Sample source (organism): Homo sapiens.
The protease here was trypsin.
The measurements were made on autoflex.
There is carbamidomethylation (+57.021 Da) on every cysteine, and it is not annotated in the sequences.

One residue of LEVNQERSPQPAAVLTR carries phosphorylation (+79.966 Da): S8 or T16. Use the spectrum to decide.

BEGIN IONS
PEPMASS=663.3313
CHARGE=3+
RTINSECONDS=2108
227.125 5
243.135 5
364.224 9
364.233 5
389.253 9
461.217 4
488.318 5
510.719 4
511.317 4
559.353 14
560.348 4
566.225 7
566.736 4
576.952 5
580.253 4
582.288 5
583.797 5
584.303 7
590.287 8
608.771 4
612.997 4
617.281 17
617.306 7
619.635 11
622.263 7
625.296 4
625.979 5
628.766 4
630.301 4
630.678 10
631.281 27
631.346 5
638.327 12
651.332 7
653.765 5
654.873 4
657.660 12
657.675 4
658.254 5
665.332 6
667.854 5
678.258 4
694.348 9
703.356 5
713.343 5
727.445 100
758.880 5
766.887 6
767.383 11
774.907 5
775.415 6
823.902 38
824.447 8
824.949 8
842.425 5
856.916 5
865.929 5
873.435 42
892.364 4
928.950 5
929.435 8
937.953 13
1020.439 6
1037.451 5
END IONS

The site turns out to be S8: LEVNQERS[+79.9663]PQPAAVLTR. Modification at S8 explains y5 at 559.353, b10^2 at 631.281 and y7 at 727.445; modification at T16 does not.

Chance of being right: 0.99
Fragment matches: y3 (389.253), y4 (488.318), y5 (559.353), y7 (727.445), y7^2 (364.224), y11^2 (638.327), y13^2 (766.887), y14^2 (823.902), y15^2 (873.435), y16^2 (937.953), b2 (243.135), b5 (584.303), b6 (713.343), b10^2 (631.281), b15^2 (856.916), y12-NH3^2 (694.348), y14-H3PO4^2 (774.907), y15-H3PO4^2 (824.447), y16-H2O^2 (928.950), y16-NH3^2 (929.435), b10-H3PO4^2 (582.288), parent-H3PO4^3 (630.678), parent-NH3^3 (657.660), y14-H3PO4^2+i (775.415), y15-H3PO4^2+i (824.949)